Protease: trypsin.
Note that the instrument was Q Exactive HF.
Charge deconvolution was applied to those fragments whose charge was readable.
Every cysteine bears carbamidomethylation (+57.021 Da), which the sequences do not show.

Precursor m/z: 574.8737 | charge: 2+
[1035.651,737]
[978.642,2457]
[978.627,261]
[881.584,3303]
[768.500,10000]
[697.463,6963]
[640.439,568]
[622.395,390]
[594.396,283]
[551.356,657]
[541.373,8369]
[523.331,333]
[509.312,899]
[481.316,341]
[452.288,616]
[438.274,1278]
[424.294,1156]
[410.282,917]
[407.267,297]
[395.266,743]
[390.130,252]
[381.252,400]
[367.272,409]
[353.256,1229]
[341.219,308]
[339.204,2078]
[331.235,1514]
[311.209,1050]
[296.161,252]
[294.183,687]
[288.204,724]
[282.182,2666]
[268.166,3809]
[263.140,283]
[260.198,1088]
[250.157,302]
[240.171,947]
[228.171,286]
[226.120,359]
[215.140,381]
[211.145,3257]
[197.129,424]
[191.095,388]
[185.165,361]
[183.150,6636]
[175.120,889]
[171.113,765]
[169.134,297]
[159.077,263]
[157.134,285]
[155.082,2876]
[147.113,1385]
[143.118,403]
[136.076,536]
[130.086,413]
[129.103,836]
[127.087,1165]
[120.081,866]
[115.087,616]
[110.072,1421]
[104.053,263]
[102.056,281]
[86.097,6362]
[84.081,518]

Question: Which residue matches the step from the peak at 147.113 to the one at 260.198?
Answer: Observed difference: 113.085. Matching residue: leucine or isoleucine (L/I). Residue mass: 113.084.

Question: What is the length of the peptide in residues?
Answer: Its length is 12 residues.

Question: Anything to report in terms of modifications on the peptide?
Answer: None to report.

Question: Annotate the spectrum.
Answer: y1 +K at 147.11; y2 +L at 260.20; y3 +A at 331.24; y5 +PL at 541.37; y6 +V at 640.44; y7 +G at 697.46; y8 +A at 768.50; y9 +L at 881.58; y10 +P at 978.64; y11 +G at 1035.65; b2 +LG at 171.11; b3 +P at 268.17; b4 +L at 381.25; b5 +A at 452.29; b6 +G at 509.31; y1-H2O at 129.10; y1-NH3 at 130.09; b3-H2O at 250.16; a2 at 143.12; a3 at 240.17; a4 at 353.26; a5 at 424.29; a6 at 481.32; internal-GP-CO at 127.09; internal-GP at 155.08; internal-VP-CO at 169.13; internal-PL-CO at 183.15; internal-VP at 197.13; internal-PL at 211.15; internal-PLA at 282.18; internal-GPLA at 339.20; internal-LAGV at 341.22; internal-PLAL at 395.27; internal-PLAGV at 438.27; Imm-K-NH3 at 84.08; Imm-L/I at 86.10

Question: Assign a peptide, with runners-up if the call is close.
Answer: LGPLAGVPLALK
Est. probability: 0.99

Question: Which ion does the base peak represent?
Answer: mz=768.500; ion=y8; description=the last 8 residues (AGVPLALK), charge 1+

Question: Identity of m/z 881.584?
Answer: m/z 881.584 = y9; the last 9 residues (LAGVPLALK), charge 1+.

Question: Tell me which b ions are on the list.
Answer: b2, b3, b4, b5 and b6.

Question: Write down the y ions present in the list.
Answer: y1, y2, y3, y5, y6, y7, y8, y9, y10 and y11.